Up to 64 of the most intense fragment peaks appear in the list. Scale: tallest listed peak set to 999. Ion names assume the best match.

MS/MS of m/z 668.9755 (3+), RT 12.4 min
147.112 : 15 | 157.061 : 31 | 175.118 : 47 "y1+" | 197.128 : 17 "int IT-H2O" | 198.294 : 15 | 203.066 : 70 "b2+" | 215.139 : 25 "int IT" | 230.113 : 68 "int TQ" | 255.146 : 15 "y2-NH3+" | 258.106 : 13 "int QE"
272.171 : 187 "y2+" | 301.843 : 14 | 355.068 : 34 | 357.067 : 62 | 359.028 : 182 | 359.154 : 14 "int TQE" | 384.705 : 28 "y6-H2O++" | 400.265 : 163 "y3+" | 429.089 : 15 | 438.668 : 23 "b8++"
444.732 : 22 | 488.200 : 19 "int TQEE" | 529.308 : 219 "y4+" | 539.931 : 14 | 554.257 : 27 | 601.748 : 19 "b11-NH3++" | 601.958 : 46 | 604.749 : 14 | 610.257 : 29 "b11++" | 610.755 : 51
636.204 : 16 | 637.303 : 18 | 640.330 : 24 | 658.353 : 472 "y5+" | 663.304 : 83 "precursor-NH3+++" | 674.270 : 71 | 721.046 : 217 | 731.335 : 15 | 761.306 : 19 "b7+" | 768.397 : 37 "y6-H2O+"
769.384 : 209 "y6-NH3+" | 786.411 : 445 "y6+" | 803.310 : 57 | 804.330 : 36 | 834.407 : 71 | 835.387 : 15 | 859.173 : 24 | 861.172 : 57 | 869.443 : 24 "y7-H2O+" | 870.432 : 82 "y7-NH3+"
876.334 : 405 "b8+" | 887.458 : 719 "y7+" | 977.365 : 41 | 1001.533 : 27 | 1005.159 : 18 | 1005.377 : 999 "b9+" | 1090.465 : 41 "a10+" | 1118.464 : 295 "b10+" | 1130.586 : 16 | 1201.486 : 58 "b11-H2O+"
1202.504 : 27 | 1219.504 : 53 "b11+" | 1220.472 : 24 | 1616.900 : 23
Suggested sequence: SDADRDTDEITQEEKPR (near certain, 99%)
Modified residues: none
Molecular formula: C79H129N25O36
Mass error: +0.7 ppm
Intensity explained: 79%
Bond coverage: 11 of 16
From protein: RRM domain-containing protein (SMACR_00702, A0A8S8ZWS9)
Protein positions: 88-104
Protein's organism: Sordaria macrospora
Order not shown by the fragments: S1-D2, A3-T7

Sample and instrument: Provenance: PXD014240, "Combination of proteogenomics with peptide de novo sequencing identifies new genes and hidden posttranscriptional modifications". Sample species: Sordaria macrospora. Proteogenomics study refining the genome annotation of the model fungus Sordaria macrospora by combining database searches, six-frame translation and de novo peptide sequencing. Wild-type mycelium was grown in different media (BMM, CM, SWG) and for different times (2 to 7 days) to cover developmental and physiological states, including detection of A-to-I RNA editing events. Recorded for this sample: strain: R19027 (wild type); genotype: wild type; genome: PRJNA391581; material: mycelium; time: 7 days; medium: BMM liquid medium; method: trypsin digestion, pH 8. Protease for the digest: trypsin.